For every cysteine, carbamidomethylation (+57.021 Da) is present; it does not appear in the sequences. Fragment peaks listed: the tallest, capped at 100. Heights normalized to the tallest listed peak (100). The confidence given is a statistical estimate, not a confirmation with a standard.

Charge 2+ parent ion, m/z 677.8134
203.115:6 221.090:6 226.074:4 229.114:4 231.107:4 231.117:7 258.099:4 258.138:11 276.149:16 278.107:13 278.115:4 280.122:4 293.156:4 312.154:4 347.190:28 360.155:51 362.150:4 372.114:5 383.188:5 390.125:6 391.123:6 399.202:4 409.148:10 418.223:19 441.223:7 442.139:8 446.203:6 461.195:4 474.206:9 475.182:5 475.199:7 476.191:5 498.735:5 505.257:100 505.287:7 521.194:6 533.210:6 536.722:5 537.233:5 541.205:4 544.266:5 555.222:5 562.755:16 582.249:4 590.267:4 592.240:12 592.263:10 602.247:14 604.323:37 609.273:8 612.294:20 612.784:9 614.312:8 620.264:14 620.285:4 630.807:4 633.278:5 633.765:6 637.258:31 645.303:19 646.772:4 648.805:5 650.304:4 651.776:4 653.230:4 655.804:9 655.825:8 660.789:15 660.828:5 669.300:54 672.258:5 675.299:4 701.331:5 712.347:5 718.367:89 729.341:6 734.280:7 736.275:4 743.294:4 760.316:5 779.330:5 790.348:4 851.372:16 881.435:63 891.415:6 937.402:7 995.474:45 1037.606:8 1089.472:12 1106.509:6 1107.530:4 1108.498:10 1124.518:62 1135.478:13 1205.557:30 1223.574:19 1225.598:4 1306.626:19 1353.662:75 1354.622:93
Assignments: {"b_2": 231.117, "y_2-H2O": 258.138, "y_2": 276.149, "y_3": 347.190, "b_3": 360.155, "y_4": 418.223, "y_8²⁺": 441.223, "a_4": 446.203, "b_4": 474.206, "y_5": 505.257, "internal ENYN": 521.194, "y_10²⁺": 562.755, "y_6": 604.323, "y_11²⁺": 612.294, "b_5": 637.258, "prec-NH3²⁺": 669.300, "y_7-NH3": 701.331, "y_7": 718.367, "b_6-NH3": 734.280, "y_8": 881.435, "b_8": 937.402, "y_9": 995.474, "y_10-H2O": 1106.509, "y_10": 1124.518, "y_11-H2O": 1205.557, "y_11": 1223.574, "prec": 1354.622}
Sequence: MVENYNVSAAEK (0.99)
Elemental formula: C57H91N15O21S; Calculated monoisotopic mass: 1353.6235 Da; Error: -8.3 ppm; Backbone bonds with an ion: 10 of 11; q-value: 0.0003; Observed mass: 1353.612 Da

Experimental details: Cleaved with trypsin.